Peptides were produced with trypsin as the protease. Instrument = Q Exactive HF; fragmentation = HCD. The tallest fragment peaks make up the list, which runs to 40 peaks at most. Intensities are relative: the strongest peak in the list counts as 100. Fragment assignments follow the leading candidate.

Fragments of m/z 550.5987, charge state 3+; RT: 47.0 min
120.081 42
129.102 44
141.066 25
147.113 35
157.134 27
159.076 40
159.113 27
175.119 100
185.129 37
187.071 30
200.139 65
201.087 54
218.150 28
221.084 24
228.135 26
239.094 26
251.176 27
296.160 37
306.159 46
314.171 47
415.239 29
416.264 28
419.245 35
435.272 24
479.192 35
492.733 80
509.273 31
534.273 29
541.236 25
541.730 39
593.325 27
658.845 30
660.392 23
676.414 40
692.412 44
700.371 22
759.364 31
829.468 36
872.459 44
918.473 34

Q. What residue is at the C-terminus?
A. Arginine, written R.

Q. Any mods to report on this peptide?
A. Yes, the following: oxidation on M3.

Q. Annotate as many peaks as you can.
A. 120.08: Imm-F | 159.08: a2+ | 175.12: y1+ | 187.07: b2+ | 415.24: y7++ | 435.27: y3+ | 593.33: y10++ | 658.85: y11++ | 692.41: y6+ | 829.47: y7+

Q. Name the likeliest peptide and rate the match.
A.
- GEM[+15.9949]MDLQHGSLFLR: 0.90
- GEMM[+15.9949]DLQHGSLFLR: 0.05
The doubt is over which residue is modified.